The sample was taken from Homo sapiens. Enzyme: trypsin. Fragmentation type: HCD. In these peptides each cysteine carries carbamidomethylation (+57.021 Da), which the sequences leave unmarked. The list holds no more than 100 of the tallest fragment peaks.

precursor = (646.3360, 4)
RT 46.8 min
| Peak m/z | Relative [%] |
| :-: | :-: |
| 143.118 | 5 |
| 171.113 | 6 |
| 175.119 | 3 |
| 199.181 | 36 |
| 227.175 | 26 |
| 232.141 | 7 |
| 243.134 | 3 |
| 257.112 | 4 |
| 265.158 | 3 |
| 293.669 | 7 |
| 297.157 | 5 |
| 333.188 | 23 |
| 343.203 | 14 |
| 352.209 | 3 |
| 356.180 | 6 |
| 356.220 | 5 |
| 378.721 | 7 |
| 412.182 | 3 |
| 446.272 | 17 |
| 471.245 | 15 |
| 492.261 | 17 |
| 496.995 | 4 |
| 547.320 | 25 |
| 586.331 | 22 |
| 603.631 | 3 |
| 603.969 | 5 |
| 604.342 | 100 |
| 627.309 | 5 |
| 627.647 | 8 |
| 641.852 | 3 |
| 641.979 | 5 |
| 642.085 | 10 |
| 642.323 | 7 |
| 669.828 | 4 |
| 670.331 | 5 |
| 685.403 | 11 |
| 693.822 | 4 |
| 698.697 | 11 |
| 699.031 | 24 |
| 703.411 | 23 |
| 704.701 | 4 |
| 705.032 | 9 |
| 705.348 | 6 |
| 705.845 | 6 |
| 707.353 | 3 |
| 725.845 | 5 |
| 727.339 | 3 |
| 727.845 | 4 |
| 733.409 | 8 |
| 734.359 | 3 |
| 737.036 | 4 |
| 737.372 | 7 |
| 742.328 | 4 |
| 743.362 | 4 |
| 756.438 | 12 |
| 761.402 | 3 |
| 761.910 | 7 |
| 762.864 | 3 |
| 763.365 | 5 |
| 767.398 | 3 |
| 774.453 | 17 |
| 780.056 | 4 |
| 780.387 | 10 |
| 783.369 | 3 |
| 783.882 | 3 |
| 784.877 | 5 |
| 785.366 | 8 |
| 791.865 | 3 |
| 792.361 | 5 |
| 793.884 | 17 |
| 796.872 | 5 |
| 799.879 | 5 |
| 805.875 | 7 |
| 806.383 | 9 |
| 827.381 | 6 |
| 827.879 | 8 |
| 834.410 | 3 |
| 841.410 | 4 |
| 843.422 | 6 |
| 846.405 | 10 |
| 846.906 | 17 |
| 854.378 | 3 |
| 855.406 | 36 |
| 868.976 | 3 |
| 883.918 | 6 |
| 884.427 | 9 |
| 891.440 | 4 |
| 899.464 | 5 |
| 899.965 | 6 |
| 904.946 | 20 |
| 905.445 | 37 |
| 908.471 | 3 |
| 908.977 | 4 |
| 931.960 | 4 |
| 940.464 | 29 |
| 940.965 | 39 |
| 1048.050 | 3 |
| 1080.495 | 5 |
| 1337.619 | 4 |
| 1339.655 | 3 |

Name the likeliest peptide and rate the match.
IIEDPAQSSGFHPSGSVVAVGTLTGR 0.99

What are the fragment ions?
604.342,y(6)
940.965,b(19)++ isotope
905.445,b(18)++ isotope
855.406,b(17)++
199.181,a(2)
940.464,b(19)++
227.175,b(2)
547.320,y(5)
703.411,y(7)
333.188,y(3)
586.331,y(6)-H2O
904.946,b(18)++
446.272,y(4)
774.453,y(8)
846.906,b(17)-NH3++
471.245,b(4)
343.203,y(7)-H2O++
756.438,y(8)-H2O
685.403,y(7)-H2O
642.085,precursor-NH3++++
846.405,b(17)-H2O++
806.383,b(16)++ isotope
705.032,y(22)+++ isotope
232.141,y(2)
378.721,y(8)-H2O++
805.875,b(16)++
293.669,y(6)-H2O++
899.965,y(19)-NH3++
171.113,internal VA
796.872,b(16)-H2O++
297.157,internal PAQ
899.464,y(19)-H2O++
143.118,internal VA-CO
356.220,b(3)
908.977,y(19)++ isotope
704.701,y(22)+++
175.119,y(1)
767.398,b(7)
265.158,y(5)-H2O++
412.182,internal DPAQ
352.209,y(7)++
243.134,internal IE
908.471,y(19)++

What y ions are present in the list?
y1, y2, y3, y4, y5, y6, y7, y8, y19 and y22.

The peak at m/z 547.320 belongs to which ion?
The identity of the m/z 547.320 peak is y(5): the last 5 residues (TLTGR), charge 1+.

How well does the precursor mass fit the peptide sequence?
Theoretical m/z = 646.3357, thus error = +0.5 ppm.